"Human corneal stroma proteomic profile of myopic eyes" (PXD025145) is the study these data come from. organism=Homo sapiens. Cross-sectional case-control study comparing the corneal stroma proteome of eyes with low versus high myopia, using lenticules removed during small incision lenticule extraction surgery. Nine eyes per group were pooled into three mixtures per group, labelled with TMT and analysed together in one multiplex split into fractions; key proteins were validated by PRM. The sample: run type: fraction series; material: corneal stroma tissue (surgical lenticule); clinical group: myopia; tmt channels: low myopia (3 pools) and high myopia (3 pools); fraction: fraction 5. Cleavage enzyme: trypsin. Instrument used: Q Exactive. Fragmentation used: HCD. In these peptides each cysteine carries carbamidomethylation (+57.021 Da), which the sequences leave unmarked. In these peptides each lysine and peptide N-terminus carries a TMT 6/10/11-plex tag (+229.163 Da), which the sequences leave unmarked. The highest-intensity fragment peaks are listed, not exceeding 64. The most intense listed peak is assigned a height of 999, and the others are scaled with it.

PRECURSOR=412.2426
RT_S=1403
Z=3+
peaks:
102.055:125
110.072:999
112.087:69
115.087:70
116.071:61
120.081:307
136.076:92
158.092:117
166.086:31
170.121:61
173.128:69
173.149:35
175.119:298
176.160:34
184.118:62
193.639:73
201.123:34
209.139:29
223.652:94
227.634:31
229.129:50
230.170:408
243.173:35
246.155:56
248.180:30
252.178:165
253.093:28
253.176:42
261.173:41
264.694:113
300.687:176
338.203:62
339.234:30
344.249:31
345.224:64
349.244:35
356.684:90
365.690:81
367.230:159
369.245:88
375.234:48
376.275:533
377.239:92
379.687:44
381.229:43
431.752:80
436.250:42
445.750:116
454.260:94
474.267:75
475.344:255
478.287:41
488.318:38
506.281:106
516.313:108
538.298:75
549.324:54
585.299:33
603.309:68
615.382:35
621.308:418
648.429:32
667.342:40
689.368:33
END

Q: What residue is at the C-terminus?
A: Arginine (R)

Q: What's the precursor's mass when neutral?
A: It is 1233.706 Da, since (m/z − 1.00728) × 3 gives that value.

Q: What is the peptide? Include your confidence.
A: RFVEQ(deam)VAR
Reliability: firm

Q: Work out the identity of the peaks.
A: 175.119 = y1 | 246.155 = y2 | 345.224 = y3 | 474.267 = y4 | 603.309 = y5 | 193.639 = b1(2+) | 381.229 = b4(2+) | 445.750 = b5(2+) | 158.092 = y1-NH3 | 229.129 = y2-NH3 | 585.299 = y5-H2O | 516.313 = b2-NH3 | 615.382 = b3-NH3 | 102.055 = Imm-E | 112.087 = Imm-R-NH3 | 120.081 = Imm-F | 230.170 = tag ion

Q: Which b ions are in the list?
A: b1, b4 and b5.